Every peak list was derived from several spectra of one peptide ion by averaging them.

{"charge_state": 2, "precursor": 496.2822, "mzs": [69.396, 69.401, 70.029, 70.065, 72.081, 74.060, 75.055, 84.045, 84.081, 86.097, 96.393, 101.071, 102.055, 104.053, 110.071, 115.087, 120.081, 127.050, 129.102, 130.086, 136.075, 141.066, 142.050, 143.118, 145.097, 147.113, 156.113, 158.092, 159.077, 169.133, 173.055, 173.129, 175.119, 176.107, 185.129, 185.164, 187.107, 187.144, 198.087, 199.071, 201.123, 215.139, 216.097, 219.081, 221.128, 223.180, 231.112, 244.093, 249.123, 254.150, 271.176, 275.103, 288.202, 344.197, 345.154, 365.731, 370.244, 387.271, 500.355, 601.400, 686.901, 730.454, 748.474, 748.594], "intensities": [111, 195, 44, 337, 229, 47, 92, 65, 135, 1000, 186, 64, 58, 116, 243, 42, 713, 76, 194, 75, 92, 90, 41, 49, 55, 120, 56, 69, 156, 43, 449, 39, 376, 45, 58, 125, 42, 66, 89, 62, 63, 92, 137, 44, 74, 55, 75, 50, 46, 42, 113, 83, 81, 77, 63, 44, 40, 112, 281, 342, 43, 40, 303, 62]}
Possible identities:
  GN(+0.98)AFTLVLR, probability 99%
Calculated monoisotopic mass: 990.5498 Da
Bond coverage: 7 of 8
From protein: tRNA pseudouridine synthase D (truD, Q57261)
Residues: 128-136
Order not shown by the fragments: G1-N2
Marked peaks: 175.119 [y1], 288.202 [y2], 387.271 [y3], 500.355 [y4], 601.400 [y5], 748.474 [y6], 173.055 [b2], 244.093 [b3], 158.092 [y1-NH3], 271.176 [y2-NH3], 370.244 [y3-NH3], 730.454 [y6-H2O], 365.731 [y6-H2O^2], 216.097 [a3], 187.144 [internal-TL-CO], 215.139 [internal-TL], 221.128 [internal-FT-CO], 231.112 [internal-FT-H2O], 249.123 [internal-FT], 72.081 [immonium V], 74.060 [immonium T], 86.097 [immonium L/I], 120.081 [immonium F]

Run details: Taxonomy: Escherichia coli. Frag. method: HCD.